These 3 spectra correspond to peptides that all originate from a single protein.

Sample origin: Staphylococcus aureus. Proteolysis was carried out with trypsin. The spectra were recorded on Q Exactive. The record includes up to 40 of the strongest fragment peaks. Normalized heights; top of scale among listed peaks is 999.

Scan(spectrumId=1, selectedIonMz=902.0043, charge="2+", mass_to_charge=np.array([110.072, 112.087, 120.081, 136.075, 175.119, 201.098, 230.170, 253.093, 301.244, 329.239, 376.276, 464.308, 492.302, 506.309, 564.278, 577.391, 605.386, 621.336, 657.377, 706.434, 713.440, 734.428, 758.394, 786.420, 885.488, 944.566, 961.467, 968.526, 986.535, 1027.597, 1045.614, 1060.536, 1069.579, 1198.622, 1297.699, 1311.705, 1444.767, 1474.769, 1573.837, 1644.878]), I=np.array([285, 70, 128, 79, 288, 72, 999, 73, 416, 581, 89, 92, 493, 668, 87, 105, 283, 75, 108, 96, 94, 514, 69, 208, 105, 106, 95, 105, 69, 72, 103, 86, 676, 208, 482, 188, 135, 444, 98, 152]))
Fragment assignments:
175.119 → y1
506.309 → y4
621.336 → y5
758.394 → y6
1069.579 → y9
1198.622 → y10
1311.705 → y11
1474.769 → y12
329.239 → b1
492.302 → b2
605.386 → b3
734.428 → b4
944.566 → b6
1045.614 → b7
1297.699 → b9
1444.767 → b10
1027.597 → b7-H2O
301.244 → a1
464.308 → a2
577.391 → a3
706.434 → a4
253.093 → int(HD)
564.278 → int(PLTHD)
110.072 → immonium H
112.087 → immonium R-NH3
120.081 → immonium F
136.075 → immonium Y
230.170 → cleaved tag
Best match: (tmt)-VYIEPLTHDFIAR
Certainty: very high

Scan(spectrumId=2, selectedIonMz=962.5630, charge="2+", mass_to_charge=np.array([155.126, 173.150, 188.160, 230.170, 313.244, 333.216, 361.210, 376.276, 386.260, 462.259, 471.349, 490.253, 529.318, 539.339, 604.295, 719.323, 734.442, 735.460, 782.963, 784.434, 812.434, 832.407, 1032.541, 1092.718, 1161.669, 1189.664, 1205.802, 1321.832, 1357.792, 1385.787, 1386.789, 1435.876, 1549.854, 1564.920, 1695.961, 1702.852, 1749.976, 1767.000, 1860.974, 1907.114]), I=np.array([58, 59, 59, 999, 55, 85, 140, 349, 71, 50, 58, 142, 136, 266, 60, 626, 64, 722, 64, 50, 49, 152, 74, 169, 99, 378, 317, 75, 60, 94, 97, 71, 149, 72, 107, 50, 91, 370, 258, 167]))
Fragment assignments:
376.276 → y1
539.339 → y2
735.460 → y4
1092.718 → y5
1205.802 → y6
361.210 → b1
490.253 → b2
604.295 → b3
719.323 → b4
832.407 → b5
1189.664 → b6
1385.787 → b8
333.216 → a1
462.259 → a2
1161.669 → a6
1357.792 → a8
471.349 → int(IK(tmt))
230.170 → cleaved tag
1386.789 → b8 isotope
Best match: (tmt)-MENDIK(tmt)PVYK(tmt)
Certainty: very high

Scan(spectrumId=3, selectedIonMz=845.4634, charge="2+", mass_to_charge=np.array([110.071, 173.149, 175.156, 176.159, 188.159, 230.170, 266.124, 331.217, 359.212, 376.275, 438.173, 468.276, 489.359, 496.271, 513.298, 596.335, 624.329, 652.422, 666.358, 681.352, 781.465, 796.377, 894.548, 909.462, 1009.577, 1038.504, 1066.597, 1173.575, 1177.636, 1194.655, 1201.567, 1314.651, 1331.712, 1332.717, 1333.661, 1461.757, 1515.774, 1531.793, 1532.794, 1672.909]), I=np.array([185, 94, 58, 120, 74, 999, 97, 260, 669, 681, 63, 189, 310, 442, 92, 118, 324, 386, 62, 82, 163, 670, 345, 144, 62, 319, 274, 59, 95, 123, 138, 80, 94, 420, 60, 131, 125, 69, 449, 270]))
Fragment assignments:
376.275 → y1
489.359 → y2
652.422 → y3
781.465 → y4
894.548 → y5
1009.577 → y6
1066.597 → y7
1194.655 → y8
1331.712 → y9
666.358 → y9 2+
359.212 → b1
496.271 → b2
624.329 → b3
681.352 → b4
796.377 → b5
909.462 → b6
1038.504 → b7
1201.567 → b8
1314.651 → b9
1177.636 → y8-NH3
331.217 → a1
468.276 → a2
596.335 → a3
1173.575 → a8
266.124 → int(HQ)
438.173 → int(HQGD)
110.071 → immonium H
230.170 → cleaved tag
Best match: (tmt)-EHQGDLEYLK(tmt)
Certainty: very high

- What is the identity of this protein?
  Carbamoyl phosphate synthase large chain (carB, P63739).

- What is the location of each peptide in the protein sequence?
  VYIEPLTHDFIAR (64-76), EHQGDLEYLK (474-483), MENDIKPVYK (511-520).

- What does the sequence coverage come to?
  33 of 1057 residues; coverage 3%.